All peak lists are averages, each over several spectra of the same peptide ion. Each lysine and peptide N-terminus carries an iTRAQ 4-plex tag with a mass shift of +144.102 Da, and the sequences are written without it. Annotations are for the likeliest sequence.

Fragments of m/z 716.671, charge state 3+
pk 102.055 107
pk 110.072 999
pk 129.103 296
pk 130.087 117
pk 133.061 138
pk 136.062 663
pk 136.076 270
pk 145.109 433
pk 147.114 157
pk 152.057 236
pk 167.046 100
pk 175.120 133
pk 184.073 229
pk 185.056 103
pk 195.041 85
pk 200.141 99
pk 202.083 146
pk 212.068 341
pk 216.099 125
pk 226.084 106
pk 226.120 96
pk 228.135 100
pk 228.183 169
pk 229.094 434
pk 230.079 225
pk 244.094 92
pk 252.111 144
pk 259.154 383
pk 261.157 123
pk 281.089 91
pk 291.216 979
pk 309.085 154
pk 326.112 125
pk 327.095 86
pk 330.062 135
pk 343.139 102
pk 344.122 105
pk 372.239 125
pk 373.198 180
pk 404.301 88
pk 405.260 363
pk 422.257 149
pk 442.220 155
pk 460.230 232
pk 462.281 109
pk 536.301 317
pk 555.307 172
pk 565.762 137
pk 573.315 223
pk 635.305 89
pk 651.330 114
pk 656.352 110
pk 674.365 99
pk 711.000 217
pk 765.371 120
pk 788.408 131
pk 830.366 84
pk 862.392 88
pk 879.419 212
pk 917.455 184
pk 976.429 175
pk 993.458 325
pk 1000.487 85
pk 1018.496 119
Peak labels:
mz,ion
291.216,y1 +K
422.257,y2 +M
536.301,y3 +N
651.330,y4 +D
765.371,y5 +N
879.419,y6 +N
993.458,y7 +N
565.762,y8^2 +H
259.154,b1 +N
373.198,b2 +N
460.230,b3 +S
573.315,b4 +I
674.365,b5 +T
788.408,b6 +N
917.455,b7 +E
1018.496,b8 +T
635.305,b10^2 +HN
862.392,y6-NH3
976.429,y7-NH3
442.220,b3-H2O
555.307,b4-H2O
656.352,b5-H2O
1000.487,b8-H2O
711.000,precursor-NH3^3
184.073,internal NS-H2O
202.083,internal NS
216.099,internal TN
226.084,internal NE-H2O
229.094,internal NN
230.079,internal ND
244.094,internal NE
252.111,internal HN
343.139,internal NNN
344.122,internal NND
102.055,imm(E)
110.072,imm(H)
145.109,intact tag
Putative peptide: NNSITNETHNNNDNMK
Confidence: 0.99
Other candidates: none
Intensity explained: 64% | Backbone bonds with an ion: 15 of 15 | Organism: Plasmodium falciparum

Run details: Sample origin: Plasmodium falciparum. Fragmentation type: HCD.